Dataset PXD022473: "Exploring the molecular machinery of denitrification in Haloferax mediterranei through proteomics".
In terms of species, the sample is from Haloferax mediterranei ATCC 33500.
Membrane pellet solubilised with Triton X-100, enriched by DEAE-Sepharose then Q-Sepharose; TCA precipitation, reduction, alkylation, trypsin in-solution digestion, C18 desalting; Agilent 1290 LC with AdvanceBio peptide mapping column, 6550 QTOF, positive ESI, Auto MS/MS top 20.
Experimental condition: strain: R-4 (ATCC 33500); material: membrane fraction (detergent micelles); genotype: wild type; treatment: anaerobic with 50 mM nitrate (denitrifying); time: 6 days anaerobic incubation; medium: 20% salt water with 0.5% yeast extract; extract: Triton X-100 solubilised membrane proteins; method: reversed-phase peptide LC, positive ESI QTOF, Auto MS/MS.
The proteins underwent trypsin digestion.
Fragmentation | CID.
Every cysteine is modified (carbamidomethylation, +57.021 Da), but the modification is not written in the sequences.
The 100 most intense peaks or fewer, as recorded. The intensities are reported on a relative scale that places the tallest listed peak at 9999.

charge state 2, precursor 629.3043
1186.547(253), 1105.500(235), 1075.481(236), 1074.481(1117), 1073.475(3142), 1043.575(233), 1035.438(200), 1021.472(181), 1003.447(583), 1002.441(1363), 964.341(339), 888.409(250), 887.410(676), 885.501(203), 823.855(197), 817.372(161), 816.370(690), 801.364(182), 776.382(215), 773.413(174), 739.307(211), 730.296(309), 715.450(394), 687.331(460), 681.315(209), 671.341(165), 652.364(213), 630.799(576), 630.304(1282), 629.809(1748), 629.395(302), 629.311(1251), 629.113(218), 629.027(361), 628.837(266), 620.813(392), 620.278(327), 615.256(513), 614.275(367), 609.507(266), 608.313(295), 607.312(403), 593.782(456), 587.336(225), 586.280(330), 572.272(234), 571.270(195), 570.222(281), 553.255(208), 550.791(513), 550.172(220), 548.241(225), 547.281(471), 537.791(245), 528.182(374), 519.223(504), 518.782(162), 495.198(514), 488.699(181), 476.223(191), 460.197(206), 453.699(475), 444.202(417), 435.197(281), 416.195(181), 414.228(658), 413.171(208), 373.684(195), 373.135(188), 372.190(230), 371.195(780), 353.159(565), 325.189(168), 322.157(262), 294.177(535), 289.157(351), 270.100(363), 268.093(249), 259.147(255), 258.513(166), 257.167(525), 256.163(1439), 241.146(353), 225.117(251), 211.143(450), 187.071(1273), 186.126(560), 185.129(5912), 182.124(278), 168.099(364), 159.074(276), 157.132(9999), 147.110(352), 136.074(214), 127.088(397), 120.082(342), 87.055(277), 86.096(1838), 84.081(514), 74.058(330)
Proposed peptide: ALADAETEYFK (confidence 99%)
Mods: none
Calculated mass: 1256.5925 Da
Explained intensity: 58%
Bond coverage: 10 of 10
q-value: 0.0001
Taxon: Haloferax mediterranei
Order not fixed by the main ion series: none
Fragment assignments: immonium K-NH3 (84.081) | immonium L/I (86.096) | immonium F (120.082) | immonium Y (136.074) | y1 (147.110) | a2 (157.132) | b2 (185.129) | AD internal (187.071) | b3 (256.163) | b3 isotope (257.167) | y2 (294.177) | b4 (371.195) | y7-H2O^2+ (435.197) | y7^2+ (444.202) | b6-H2O (553.255) | b6 (571.270) | y4 (586.280) | y10^2+ (593.782) | y5 (687.331) | b8 (801.364) | y6 (816.370) | y6 isotope (817.372) | y7 (887.410) | y7 isotope (888.409) | y8 (1002.441) | y8 isotope (1003.447) | y9 (1073.475) | y9 isotope (1074.481) | y9 2nd isotope (1075.481) | y10 (1186.547)